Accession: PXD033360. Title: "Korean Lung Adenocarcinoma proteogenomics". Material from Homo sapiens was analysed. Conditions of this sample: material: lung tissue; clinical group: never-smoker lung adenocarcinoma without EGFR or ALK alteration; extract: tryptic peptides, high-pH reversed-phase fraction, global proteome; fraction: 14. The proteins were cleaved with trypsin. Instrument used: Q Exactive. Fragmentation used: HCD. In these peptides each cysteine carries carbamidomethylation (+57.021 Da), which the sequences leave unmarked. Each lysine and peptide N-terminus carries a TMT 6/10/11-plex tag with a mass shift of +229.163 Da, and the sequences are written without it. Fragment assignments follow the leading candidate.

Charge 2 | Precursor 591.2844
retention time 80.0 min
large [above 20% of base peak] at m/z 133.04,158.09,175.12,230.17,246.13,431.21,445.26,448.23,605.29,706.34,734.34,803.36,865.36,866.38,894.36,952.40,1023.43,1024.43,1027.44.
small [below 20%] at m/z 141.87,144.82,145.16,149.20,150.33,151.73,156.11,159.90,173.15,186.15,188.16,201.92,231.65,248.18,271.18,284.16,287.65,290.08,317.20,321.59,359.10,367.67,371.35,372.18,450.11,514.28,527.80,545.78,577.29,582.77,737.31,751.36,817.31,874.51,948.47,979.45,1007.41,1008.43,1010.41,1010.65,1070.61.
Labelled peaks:
immonium C(cam): 133.04
y1-17: 158.09
y1: 175.12
whole tag: 230.17
y2-17: 271.18
b1: 317.20
y3-17: 431.21
b2: 445.26
y3: 448.23
int CEC: 450.11
a3: 577.29
p-17^2: 582.77
b3: 605.29
a4: 706.34
b4: 734.34
y5: 737.31
y6: 865.36
a5: 866.38
b5: 894.36
Candidate peptides:
- SQCECLR [near certain]
Intensity explained: 51%
Taxon: Homo sapiens
Order taken from the database: none